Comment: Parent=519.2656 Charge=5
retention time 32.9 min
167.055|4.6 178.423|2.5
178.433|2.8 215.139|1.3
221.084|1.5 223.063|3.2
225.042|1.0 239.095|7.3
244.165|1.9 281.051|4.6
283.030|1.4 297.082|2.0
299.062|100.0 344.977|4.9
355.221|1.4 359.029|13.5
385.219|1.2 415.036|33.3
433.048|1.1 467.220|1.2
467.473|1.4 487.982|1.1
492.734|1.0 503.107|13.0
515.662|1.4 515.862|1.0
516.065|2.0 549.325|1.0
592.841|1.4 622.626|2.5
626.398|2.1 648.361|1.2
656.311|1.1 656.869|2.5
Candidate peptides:
1) RVELKTPLGDTTHTC[+57.0215]PRC[+57.0215]PEPK (0.60)
Ion assignments:
167.055|4.6 [?] 178.423|2.5 [?]
178.433|2.8 [?] 215.139|1.3 [?]
221.084|1.5 [?] 223.063|3.2 [?]
225.042|1.0 [?] 239.095|7.3 [?]
244.165|1.9 [y2] 281.051|4.6 [?]
283.030|1.4 [?] 297.082|2.0 [?]
299.062|100.0 [?] 344.977|4.9 [?]
355.221|1.4 [b6-H2O++] 359.029|13.5 [?]
385.219|1.2 [b3] 415.036|33.3 [?]
433.048|1.1 [?] 467.220|1.2 [?]
467.473|1.4 [?] 487.982|1.1 [?]
492.734|1.0 [?] 503.107|13.0 [?]
515.662|1.4 [precursor-H2O^5] 515.862|1.0 [precursor-NH3^5]
516.065|2.0 [precursor-NH3^5 13C] 549.325|1.0 [?]
592.841|1.4 [?] 622.626|2.5 [y16+++]
626.398|2.1 [b5] 648.361|1.2 [?]
656.311|1.1 [y17+++] 656.869|2.5 [?]

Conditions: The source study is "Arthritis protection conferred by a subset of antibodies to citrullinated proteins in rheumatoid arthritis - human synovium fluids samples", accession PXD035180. This sample is of Homo sapiens origin. Recorded for this sample: material: synovial fluid, immunoprecipitated; clinical group: rheumatoid arthritis. Cleaved with trypsin. The mass spectrometer used was Orbitrap Fusion Lumos, with HCD as the fragmentation method.